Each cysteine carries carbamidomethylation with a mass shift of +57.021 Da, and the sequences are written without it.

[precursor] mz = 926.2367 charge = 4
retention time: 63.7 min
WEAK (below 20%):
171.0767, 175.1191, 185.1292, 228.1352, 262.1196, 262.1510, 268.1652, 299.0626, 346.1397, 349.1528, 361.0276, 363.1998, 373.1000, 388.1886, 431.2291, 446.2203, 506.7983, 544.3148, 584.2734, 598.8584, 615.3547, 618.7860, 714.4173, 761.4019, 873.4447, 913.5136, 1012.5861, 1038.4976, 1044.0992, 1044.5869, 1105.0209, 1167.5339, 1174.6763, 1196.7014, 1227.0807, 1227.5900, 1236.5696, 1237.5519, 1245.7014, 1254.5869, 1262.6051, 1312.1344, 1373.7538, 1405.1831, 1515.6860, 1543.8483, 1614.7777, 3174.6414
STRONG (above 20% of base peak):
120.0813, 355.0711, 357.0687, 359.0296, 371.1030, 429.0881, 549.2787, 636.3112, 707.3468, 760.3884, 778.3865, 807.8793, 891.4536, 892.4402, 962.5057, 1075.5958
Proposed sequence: [Acetyl]-EYLAEIMFESFNVPGLYIAVQAVLALAASWTSR
Probability: 0.90
Error: +8.8 ppm
Backbone bonds with an ion: 13 of 32
Species: Homo sapiens
Neutral mass: 3700.918 Da
What each peak is:
y6: 707.3468
y7: 778.3865
y5: 636.3112
y9: 962.5057
y4: 549.2787
F immonium: 120.0813
y10: 1075.5958
internal-PGLY: 431.2291
y3: 363.1998
y13: 1373.7538
internal-SFN: 349.1528
internal-LA: 185.1292
y2: 262.1510
y1: 175.1191
internal-PGLYIA: 615.3547
internal-FN: 262.1196
internal-PGLYI: 544.3148
y20++: 1044.0992
internal-PGL: 268.1652
y12: 1245.7014
b10-H2O: 1237.5519
y15: 1543.8483
internal-VQ: 228.1352

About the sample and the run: Organism of origin: Homo sapiens. Proteins were digested with trypsin. Fragmentation used: HCD.